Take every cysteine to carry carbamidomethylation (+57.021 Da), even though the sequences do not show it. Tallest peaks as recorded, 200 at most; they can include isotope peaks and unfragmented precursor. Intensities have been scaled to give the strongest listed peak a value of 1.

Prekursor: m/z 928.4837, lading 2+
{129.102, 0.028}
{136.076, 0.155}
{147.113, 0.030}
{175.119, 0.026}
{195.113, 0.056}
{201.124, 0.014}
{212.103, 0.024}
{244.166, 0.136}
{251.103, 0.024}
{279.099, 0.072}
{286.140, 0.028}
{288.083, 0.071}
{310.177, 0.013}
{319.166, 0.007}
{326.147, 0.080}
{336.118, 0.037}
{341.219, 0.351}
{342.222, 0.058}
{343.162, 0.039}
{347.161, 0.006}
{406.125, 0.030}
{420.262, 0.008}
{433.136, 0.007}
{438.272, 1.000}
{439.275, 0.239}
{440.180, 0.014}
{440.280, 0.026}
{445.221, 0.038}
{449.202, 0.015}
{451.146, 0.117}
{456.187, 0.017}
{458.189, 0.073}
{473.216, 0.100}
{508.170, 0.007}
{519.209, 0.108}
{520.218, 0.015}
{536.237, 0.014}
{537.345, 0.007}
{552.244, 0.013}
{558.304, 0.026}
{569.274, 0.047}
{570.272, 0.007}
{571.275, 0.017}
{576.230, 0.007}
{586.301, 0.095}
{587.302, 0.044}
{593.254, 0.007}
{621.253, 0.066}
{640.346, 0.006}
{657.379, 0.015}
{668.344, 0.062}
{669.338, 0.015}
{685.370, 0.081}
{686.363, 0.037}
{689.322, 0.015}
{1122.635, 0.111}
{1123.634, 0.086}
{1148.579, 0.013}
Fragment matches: 147.113 y1; 244.166 y2; 341.219 y3; 438.272 y4; 537.345 y5; 1122.635 y10; 279.099 b2; 336.118 b3; 451.146 b4; 621.253 b6; 129.102 y1-H2O; 420.262 y4-H2O; 433.136 b4-H2O; 251.103 a2; 593.254 a6; 195.113 int. PP; 212.103 int. PN; 286.140 int. GDL; 288.083 int. DGD; 326.147 int. PNN; 343.162 int. GDLG; 473.216 int. PNNF; 586.301 int. PNNFL; 685.370 int. PNNFLV; 136.076 imm Y; 342.222 y3 isotope; 439.275 y4 isotope; 440.280 y4 2nd isotope; 587.302 int. PNNFL isotope; 1123.634 y10 isotope
Peptide call: YDGDLGIPNNFLVPPPK (confident)
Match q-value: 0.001; Protein: phosphoglycerate mutase (2,3-diphosphoglycerate-independent) (LMXM_36_6650, E9AUA1); Position in protein: 317-333; Precursor neutral mass: 1854.953 Da

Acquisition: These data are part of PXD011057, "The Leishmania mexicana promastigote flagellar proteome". The material is from Leishmania mexicana MHOM/GT/2001/U1103. The study defines the protein composition of the Leishmania mexicana promastigote flagellum. Promastigotes were deflagellated by calcium shock and mechanical shearing; isolated flagella and deflagellated cell bodies were each split into detergent-soluble and detergent-insoluble fractions, and the four fractions were compared by label-free spectral index quantitation (SINQ) to find proteins enriched in each. The sample: run type: fraction series; time: promastigote stage; material: deflagellated cell bodies; extract: detergent-soluble (1% octylglucoside supernatant); fraction: gel slice 3. Protein cleavage by trypsin. What were the spectra measured on? Q Exactive.